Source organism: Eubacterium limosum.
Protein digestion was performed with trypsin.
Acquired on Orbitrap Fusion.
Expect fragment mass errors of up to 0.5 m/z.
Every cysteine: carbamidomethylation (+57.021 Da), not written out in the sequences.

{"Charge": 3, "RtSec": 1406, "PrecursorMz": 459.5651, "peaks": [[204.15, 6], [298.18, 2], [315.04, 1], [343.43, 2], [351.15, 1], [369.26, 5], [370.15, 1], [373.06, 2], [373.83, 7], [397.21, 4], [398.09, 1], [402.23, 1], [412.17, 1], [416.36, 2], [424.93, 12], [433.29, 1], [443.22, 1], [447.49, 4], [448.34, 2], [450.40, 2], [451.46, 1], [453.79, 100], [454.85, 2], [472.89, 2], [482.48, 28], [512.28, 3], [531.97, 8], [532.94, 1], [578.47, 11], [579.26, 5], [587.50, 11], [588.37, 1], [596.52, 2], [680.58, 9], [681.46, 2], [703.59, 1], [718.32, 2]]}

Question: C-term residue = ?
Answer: Residue: lysine (K).

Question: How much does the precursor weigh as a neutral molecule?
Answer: Applying (m/z − 1.00728) × 3 yields 1375.673 Da.

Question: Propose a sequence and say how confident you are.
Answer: QGEVDYLRPDGK [0.99]

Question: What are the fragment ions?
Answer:
204.15 → y2
298.18 → b3-NH3
397.21 → b4-NH3
398.09 → b4-NH3 iso1
424.93 → y7(2+)
453.79 → precursor-H2O(3+)
482.48 → y8(2+)
512.28 → b5-NH3
531.97 → y9(2+)
578.47 → b10-H2O(2+)
587.50 → b10(2+) or y10-H2O(2+)
596.52 → y10(2+)

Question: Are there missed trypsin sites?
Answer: None.

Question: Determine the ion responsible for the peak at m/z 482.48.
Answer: m/z 482.48 represents y8(2+), namely the last 8 residues (DYLRPDGK), charge 2+.

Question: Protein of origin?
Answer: S-adenosylmethionine synthase (metK, A0AAC9QVN8), residues 165 to 176.

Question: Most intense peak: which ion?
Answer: Ion precursor-H2O(3+) is the peak at m/z 453.79: the whole peptide after loss of water.